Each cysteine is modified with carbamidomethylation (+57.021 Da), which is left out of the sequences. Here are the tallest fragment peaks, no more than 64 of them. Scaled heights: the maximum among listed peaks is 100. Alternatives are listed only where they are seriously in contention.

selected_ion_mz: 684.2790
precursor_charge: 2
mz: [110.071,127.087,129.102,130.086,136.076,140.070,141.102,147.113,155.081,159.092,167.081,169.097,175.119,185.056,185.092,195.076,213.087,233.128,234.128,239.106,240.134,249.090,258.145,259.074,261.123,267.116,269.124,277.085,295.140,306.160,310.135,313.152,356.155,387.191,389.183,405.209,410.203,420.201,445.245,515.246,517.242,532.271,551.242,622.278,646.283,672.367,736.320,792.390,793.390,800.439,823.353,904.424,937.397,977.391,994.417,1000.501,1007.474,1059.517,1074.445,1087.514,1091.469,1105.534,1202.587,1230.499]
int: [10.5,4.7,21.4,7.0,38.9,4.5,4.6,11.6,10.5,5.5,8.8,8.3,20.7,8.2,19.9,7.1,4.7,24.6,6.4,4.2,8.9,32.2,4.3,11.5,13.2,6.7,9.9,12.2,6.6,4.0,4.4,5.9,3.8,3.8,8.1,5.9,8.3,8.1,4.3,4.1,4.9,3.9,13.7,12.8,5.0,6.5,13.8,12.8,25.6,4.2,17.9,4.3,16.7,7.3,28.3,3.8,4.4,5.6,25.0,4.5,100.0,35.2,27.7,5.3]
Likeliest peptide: M[Oxidation]EPGNSNAMNMR
Chance of being right: 99%
Other candidates: none close
PTMs: oxidation on M1
Calculated monoisotopic mass: 1366.5428 Da
Bonds covered: 10 of 11
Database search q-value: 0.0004
Measured neutral mass: 1366.543 Da
What each peak is:
127.087,PG-CO internal
155.081,PG internal
175.119,y1
213.087,b2-CH4SO
249.090,a2
259.074,b2-H2O
269.124,PGN internal
277.085,b2
306.160,y2
356.155,PGNS internal
420.201,y3
551.242,y4
622.278,y5
736.320,y6
823.353,y7
937.397,y8
977.391,y9-NH3
994.417,y9
1074.445,y10-NH3
1091.469,y10

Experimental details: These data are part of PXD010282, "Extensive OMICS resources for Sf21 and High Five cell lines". Organisms in this study: Spodoptera frugiperda and Trichoplusia ni. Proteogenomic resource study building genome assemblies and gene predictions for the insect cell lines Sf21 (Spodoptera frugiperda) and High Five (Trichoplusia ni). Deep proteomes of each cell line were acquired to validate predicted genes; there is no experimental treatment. The peptides come from proteins digested with trypsin. Charge deconvolution was applied to those fragments whose charge was readable.